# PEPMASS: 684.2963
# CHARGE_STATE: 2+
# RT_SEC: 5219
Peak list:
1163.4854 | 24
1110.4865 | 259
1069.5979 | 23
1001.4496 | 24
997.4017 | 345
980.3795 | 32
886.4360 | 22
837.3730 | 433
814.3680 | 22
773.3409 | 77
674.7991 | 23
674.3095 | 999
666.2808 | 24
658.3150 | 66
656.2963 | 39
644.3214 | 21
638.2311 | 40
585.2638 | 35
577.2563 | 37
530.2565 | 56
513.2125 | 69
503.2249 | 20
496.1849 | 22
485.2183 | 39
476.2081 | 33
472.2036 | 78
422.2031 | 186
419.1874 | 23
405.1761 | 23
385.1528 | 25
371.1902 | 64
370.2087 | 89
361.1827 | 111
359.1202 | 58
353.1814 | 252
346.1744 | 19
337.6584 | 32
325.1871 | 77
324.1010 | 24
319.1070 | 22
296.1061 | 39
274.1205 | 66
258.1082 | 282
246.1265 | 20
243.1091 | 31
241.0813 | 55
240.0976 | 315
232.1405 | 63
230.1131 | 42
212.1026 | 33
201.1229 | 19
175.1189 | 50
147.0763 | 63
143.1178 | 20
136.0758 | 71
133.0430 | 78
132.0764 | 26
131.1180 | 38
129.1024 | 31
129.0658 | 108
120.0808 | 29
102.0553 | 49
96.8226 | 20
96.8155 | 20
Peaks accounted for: y1 = 175.1189; y2 = 232.1405; y3 = 361.1827; y4 = 476.2081; y5 = 577.2563; y6 = 674.3095; y6²⁺ = 337.6584; y7 = 837.3730; y7²⁺ = 419.1874; y8 = 997.4017; y9 = 1110.4865; b2 = 258.1082; b3 = 371.1902; y6-H2O = 656.2963; y8-NH3 = 980.3795; b2-H2O = 240.0976; b2-NH3 = 241.0813; b3-H2O = 353.1814; b4-H2O = 513.2125; a1 = 102.0553; a2 = 230.1131; internal LC(cam)-CO = 246.1265; internal LC(cam) = 274.1205; internal C(cam)Y-CO = 296.1061; internal C(cam)Y = 324.1010; immonium C(cam) = 133.0430; immonium Y = 136.0758
Best candidate: EQLC(cam)YPTDEGR
Estimated probability: 99%
PTMs: carbamidomethylation on C4 | Elemental formula: C56H86N16O22S | Monoisotopic mass: 1366.5823 Da | Neutral mass: 1366.578 Da | Order taken from the database: E1-Q2

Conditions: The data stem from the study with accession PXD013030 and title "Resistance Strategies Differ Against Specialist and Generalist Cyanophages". Experimental condition: organism: Synechococcus; treatment: uninfected. Proteolytic enzyme: trypsin. Mass spectrometer Q Exactive, fragmentation HCD.